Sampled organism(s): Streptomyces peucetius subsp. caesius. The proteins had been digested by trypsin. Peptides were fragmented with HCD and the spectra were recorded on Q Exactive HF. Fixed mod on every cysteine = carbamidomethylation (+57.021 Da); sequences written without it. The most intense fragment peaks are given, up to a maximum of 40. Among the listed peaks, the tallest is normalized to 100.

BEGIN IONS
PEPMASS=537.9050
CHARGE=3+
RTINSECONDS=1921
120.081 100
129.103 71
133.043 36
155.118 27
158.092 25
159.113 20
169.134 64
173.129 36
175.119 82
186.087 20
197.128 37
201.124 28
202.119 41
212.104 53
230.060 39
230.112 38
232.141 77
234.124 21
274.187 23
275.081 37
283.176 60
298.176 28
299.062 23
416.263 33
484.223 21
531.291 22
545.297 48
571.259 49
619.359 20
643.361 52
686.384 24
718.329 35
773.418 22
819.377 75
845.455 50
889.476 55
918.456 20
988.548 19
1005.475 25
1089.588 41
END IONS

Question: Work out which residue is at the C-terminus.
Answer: R (arginine).

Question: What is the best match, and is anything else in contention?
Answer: CNFGQSVTFSHDGR (99%)

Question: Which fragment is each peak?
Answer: 120.081 = imm(F), 175.119 = y1, 232.141 = y2, 819.377 = y7, 571.259 = y5, 275.081 = b2, 133.043 = a1, 718.329 = y6, 1005.475 = y9, 158.092 = y1-NH3, 484.223 = y4
Looks chimeric with: AGTVPVTVTEKDGALR (3+, m/z 538.63): 230.112 = b3, 416.263 = y4, 531.291 = y5, 889.476 = y8, 988.548 = y9, 1089.588 = y10